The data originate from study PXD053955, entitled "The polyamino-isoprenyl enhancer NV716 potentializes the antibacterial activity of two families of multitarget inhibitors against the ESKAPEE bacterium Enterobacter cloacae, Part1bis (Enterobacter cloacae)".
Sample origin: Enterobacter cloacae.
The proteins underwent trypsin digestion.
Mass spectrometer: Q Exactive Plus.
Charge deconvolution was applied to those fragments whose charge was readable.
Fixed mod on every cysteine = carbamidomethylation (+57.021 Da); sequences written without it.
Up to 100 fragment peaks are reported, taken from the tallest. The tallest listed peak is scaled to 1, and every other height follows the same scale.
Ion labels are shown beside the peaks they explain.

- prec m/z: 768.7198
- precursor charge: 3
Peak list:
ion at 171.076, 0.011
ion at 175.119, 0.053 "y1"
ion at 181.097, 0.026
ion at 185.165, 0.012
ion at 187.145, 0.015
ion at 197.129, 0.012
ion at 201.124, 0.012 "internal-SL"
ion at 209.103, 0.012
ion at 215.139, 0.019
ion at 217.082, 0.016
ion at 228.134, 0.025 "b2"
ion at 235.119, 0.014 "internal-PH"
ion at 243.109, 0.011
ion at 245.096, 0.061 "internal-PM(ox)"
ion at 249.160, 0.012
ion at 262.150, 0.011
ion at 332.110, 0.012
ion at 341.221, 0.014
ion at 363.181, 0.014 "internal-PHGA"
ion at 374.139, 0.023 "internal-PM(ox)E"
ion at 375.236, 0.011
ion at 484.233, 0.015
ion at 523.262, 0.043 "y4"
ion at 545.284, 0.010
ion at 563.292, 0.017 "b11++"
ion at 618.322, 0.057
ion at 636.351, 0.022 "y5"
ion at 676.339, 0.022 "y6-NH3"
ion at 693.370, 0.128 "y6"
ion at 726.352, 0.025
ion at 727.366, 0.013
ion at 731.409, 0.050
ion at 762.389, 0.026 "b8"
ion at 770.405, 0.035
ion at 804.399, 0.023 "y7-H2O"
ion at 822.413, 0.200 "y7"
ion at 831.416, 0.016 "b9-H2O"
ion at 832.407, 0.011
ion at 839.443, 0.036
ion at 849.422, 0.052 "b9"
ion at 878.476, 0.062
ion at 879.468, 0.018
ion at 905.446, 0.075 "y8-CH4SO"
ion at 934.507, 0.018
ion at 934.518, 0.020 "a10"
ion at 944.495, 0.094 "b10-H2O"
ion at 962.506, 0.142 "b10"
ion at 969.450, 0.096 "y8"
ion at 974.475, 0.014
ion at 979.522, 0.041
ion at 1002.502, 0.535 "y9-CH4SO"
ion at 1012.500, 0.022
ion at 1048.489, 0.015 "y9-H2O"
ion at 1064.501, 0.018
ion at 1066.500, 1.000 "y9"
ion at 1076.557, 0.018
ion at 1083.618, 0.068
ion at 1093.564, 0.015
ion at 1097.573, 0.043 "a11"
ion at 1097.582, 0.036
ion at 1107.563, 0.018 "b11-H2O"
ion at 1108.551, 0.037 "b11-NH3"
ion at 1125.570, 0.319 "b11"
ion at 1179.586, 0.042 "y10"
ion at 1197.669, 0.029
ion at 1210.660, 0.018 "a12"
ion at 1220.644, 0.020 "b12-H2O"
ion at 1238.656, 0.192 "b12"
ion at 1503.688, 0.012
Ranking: {"LNATPHGASLYLPM(ox)EGLNAYR": 0.99}
Modifications: oxidation on M14; Formula: C102H158N28O31S; Precursor error: +0.3 ppm; Bond coverage: 12 of 20; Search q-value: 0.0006; Source protein: Aminotransferase (tyrB, A0A7H8UA47); Order taken from the database: L1-N2, A3-A8, N18-Y20